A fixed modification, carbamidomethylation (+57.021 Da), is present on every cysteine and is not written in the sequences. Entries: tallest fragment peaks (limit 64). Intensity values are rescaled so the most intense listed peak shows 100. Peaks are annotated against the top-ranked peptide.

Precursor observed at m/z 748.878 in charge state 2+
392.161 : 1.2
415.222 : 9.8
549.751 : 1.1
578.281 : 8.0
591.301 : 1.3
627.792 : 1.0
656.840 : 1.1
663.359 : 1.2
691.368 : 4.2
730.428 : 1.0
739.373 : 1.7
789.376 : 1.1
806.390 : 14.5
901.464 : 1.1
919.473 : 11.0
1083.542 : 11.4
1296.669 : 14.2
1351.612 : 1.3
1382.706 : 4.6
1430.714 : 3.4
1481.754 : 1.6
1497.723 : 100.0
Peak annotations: y5 (591.301); y8 +GGT (806.390); y9 +L (919.473); y11 +K[hydroxyisobutyryl]Y (1296.669); b3 +AEK[hydroxyisobutyryl] (415.222); b4 +Y (578.281); b5 +L (691.368); y9-H2O (901.464)
Interpretation: AEK[hydroxyisobutyryl]YLGGTDDLTK, 0.40

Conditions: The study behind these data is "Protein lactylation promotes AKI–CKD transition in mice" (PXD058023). Sample: Mus musculus. Recorded for this sample: material: kidney. Digestion of the proteins employed trypsin. Instrument for these spectra: timsTOF Pro. Charge deconvolution was applied to those fragments whose charge was readable.